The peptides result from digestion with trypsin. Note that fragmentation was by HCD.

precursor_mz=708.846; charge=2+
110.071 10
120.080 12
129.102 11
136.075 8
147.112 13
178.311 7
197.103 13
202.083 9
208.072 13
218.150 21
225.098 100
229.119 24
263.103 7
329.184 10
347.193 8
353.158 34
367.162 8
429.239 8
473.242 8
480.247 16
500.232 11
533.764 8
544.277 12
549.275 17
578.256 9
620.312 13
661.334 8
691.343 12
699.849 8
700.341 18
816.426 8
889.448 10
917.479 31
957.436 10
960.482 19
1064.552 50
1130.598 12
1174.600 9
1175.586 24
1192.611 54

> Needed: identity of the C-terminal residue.
The residue is lysine (K).

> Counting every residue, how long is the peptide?
It contains 12 residues.

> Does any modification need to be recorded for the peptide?
No reportable modification.

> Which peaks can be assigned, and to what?
y_1 +K (147.11); y_2 +A (218.15); y_3 +E (347.19); y_7 (816.43); y_8 +T (917.48); y_9 +F (1064.55); y_10 +Q (1192.61); b_2 +SH (225.10); b_3 +Q (353.16); b_4 +F (500.23); b_8 (957.44); y_1-18 (129.10); y_3-18 (329.18); y_10-18 (1174.60); y_10-17 (1175.59); a_2 (197.10); p-18^2+ (699.85); p-17^2+ (700.34); imm(H) (110.07); imm(F) (120.08)

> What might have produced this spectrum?
SHQFTQNNLEAK (very strong)

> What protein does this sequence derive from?
RHTO0S03e05490g1_1 (RHTO0S_03e05490g, A0A061AS41, Rhodotorula toruloides), residues 192 to 203 (shared; other genes: 1).

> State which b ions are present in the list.
b2, b3, b4 and b8.

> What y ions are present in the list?
y1, y2, y3, y7, y8, y9 and y10.

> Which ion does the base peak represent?
Assignment for m/z 225.098: b_2, i.e. the first 2 residues (SH), charge 1+.